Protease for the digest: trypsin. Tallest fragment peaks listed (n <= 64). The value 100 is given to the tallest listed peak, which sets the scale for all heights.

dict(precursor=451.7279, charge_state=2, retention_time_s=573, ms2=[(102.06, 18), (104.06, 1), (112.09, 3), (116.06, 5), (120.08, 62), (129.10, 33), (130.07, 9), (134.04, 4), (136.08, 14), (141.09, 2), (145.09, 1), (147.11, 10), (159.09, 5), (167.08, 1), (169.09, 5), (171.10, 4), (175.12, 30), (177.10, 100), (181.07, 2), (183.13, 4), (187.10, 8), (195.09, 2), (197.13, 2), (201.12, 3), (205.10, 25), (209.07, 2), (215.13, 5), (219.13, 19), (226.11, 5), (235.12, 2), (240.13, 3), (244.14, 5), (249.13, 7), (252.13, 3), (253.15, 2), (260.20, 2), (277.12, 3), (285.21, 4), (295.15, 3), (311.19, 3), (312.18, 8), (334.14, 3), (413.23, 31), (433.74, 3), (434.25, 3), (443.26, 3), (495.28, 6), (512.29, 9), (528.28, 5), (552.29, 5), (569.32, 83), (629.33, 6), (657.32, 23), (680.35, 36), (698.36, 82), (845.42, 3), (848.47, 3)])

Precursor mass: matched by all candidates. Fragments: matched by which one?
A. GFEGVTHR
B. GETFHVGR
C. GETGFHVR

GFEGVTHR, candidate A. Matched fragment ions of the b and y series: 9 for A, 2 for B and 2 for C.

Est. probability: 0.99
Explained peaks: 102.06 [imm E], 120.08 [imm F], 175.12 [y1], 177.10 [a2], 201.12 [internal VT], 205.10 [b2], 295.15 [y2-NH3], 312.18 [y2], 334.14 [b3], 413.23 [y3], 512.29 [y4], 552.29 [y5-NH3], 569.32 [y5], 680.35 [y6-H2O], 698.36 [y6], 845.42 [y7]